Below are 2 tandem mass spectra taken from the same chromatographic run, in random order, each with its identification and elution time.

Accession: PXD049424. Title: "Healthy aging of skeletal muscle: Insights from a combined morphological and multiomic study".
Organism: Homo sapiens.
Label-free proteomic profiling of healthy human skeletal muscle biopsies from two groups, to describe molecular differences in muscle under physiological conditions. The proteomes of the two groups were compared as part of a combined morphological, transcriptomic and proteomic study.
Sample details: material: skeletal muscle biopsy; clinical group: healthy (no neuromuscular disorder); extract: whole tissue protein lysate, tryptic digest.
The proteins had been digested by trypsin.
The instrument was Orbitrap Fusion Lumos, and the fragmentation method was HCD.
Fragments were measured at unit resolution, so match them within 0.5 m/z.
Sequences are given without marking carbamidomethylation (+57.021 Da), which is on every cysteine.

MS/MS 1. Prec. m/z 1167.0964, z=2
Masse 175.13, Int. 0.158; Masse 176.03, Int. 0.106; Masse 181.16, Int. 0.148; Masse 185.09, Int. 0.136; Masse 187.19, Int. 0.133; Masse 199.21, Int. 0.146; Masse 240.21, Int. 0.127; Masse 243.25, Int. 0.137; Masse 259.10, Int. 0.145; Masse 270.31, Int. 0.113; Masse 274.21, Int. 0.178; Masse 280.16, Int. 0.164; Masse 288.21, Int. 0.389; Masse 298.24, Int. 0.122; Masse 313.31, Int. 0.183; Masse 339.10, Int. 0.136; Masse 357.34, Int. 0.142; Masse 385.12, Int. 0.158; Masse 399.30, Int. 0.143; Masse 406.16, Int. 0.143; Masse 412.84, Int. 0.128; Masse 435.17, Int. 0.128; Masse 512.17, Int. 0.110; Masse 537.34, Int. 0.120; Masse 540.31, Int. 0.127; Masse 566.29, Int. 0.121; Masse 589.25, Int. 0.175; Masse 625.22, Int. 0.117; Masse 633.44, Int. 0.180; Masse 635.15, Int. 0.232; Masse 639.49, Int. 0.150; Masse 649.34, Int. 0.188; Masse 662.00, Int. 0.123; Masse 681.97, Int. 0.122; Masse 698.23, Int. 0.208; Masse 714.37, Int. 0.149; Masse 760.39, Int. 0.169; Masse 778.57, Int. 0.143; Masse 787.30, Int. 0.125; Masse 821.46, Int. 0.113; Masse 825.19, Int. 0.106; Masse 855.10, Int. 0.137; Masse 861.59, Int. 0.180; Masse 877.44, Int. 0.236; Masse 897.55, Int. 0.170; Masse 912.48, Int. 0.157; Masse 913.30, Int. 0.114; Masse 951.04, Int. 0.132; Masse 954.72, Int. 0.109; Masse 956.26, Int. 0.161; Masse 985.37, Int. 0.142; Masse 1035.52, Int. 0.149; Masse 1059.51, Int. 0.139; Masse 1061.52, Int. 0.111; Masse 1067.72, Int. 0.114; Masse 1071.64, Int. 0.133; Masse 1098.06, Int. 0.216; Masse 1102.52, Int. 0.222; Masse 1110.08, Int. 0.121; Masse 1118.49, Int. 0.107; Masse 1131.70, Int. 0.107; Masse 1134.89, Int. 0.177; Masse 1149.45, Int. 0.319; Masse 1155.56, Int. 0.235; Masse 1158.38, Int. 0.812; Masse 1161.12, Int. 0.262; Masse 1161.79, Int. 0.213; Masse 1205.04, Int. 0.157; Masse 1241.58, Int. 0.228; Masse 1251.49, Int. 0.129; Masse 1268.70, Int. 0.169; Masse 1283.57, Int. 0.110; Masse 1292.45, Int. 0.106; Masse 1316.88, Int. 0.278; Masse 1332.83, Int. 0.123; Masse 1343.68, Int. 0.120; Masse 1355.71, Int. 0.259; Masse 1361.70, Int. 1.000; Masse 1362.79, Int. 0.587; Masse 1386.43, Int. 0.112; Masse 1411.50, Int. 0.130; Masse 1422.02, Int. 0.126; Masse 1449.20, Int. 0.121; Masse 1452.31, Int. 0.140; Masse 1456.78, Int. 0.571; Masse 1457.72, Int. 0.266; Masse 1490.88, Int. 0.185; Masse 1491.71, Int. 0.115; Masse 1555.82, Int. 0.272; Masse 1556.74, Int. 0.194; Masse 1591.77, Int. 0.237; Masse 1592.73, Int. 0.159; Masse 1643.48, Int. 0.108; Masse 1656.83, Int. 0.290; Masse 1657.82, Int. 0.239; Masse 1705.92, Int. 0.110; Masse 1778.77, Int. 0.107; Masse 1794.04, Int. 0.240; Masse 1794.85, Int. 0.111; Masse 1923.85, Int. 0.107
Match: PTVLEHTVTSLNEGEQYLFR
Confidence in the match: 99%
Annotated peaks:
| m/z | ion |
|---|---|
| 175.13 | y1 |
| 181.16 | b2-H2O |
| 199.21 | b2 |
| 270.31 | a3 |
| 280.16 | b3-H2O |
| 298.24 | b3 |
| 435.17 | y3 |
| 540.31 | b5 |
| 649.34 | a6 |
| 760.39 | b7-H2O |
| 778.57 | b7 or y13 2+ |
| 877.44 | b8 |
| 897.55 | y15 2+ |
| 912.48 | y7 |
| 913.30 | y7 M+1 |
| 1155.56 | y9 |
| 1158.38 | precursor-H2O 2+ |
| 1268.70 | y10 |
| 1355.71 | y11 |
| 1456.78 | y12 |
| 1457.72 | y12 M+1 |
| 1555.82 | y13 |
| 1556.74 | y13 M+1 |
| 1656.83 | y14 |
| 1657.82 | y14 M+1 |
| 1794.04 | y15 |
| 1794.85 | y15 M+1 |
RT (min): 65.0

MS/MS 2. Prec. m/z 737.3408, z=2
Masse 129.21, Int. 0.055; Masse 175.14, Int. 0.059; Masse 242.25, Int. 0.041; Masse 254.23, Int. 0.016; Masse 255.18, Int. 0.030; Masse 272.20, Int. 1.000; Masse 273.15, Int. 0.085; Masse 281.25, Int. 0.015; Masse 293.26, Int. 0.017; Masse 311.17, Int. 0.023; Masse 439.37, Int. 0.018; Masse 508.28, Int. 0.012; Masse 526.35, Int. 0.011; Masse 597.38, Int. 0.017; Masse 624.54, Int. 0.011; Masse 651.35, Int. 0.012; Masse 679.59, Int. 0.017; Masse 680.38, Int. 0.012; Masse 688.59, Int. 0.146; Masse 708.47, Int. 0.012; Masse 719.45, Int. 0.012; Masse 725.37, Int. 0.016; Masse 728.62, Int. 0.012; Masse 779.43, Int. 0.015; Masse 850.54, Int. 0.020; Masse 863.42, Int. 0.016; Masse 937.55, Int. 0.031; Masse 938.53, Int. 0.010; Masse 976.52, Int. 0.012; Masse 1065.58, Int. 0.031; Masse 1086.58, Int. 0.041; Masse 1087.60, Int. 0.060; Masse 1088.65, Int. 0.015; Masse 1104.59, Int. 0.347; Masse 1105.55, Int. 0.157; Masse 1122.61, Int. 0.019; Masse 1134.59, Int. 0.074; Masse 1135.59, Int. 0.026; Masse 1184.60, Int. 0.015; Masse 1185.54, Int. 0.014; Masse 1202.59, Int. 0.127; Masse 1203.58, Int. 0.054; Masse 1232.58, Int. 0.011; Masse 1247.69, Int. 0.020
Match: KIS[Phospho]QSAQTYDPR
Confidence in the match: 95%
Annotated peaks:
| m/z | ion |
|---|---|
| 175.14 | y1 |
| 242.25 | b2 |
| 255.18 | y2-NH3 |
| 272.20 | y2 |
| 311.17 | b3-H3PO4 |
| 439.37 | b4-H3PO4 |
| 526.35 | b5-H3PO4 |
| 597.38 | b6-H3PO4 |
| 651.35 | y5 |
| 688.59 | precursor-H3PO4 2+ |
| 725.37 | b7-H3PO4 |
| 850.54 | y7 |
| 937.55 | y8 |
| 938.53 | y8 M+1 |
| 1065.58 | y9 |
| 1087.60 | b9 |
| 1088.65 | b9 M+1 |
| 1104.59 | b10-H3PO4 |
| 1105.55 | b10-H3PO4 M+1 |
| 1134.59 | y10-H3PO4 |
| 1135.59 | y10-H3PO4 M+1 |
| 1184.60 | b10-H2O |
| 1202.59 | b10 |
| 1203.58 | b10 M+1 |
| 1247.69 | y11-H3PO4 |
RT (min): 14.4